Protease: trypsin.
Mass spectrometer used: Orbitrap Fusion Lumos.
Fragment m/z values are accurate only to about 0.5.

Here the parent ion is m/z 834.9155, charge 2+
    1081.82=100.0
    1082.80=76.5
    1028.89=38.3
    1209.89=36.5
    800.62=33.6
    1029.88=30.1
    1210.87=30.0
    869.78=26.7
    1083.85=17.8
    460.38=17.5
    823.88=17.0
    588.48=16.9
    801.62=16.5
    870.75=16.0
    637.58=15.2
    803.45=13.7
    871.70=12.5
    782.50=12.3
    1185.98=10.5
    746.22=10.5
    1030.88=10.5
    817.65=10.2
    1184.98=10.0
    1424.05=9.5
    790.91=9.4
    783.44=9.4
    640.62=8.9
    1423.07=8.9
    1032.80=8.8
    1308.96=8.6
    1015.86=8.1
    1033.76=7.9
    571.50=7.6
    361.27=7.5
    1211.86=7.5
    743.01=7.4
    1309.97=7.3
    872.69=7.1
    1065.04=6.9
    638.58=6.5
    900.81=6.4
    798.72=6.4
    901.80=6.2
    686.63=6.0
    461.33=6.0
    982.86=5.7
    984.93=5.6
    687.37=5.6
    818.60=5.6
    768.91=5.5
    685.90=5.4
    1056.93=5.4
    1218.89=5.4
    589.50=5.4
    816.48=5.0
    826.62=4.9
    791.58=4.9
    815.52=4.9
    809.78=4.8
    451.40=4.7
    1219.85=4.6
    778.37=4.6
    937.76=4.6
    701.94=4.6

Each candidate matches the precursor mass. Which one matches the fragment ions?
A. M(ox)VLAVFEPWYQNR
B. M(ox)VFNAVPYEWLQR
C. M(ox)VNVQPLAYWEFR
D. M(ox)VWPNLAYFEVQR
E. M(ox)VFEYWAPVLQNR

Choice C, M(ox)VNVQPLAYWEFR.

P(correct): 0.99
Fragment assignments: b3 = 361.27; y3 = 451.40; b4 = 460.38; b4 iso1 = 461.33; b5-NH3 = 571.50; b5 = 588.48; b5 iso1 = 589.50; y4 = 637.58; y4 iso1 = 638.58; b7 = 798.72; y5 = 800.62; y5 iso1 = 801.62; b8 = 869.78; b8 iso1 = 870.75; y6 = 871.70; y6 iso1 = 872.69; b9 = 1032.80; y8 = 1081.82; y8 iso1 = 1082.80; y9 = 1209.89; y9 iso1 = 1210.87; b10 = 1218.89; b10 iso1 = 1219.85; y10 = 1308.96; y10 iso1 = 1309.97; y11 = 1423.07; y11 iso1 = 1424.05